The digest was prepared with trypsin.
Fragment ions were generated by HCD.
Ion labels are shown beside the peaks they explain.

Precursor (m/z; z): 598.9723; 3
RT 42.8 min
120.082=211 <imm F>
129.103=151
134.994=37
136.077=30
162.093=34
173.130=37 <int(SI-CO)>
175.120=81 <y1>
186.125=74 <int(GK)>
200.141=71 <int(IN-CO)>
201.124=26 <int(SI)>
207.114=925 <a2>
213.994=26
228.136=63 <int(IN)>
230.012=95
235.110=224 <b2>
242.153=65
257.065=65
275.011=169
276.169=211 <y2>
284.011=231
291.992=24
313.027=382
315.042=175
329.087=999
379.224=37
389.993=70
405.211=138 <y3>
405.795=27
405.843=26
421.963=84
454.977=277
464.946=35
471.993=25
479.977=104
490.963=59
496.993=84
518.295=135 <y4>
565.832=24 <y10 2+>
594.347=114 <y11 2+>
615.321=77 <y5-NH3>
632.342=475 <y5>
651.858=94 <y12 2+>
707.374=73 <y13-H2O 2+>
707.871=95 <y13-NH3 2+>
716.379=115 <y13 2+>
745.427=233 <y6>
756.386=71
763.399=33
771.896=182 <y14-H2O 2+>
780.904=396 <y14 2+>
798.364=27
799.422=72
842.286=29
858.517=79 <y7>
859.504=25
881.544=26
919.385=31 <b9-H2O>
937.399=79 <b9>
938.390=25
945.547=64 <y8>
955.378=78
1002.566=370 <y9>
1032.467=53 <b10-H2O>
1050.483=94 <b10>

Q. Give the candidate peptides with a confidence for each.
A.
- SFEEN(deam)GKGSIINLETR	high, 99%

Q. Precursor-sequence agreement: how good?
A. Computed m/z 598.9671, giving +8.6 ppm error.

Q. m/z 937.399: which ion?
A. For m/z 937.399, the assignment is b9: the first 9 residues (SFEENGKGS), charge 1+.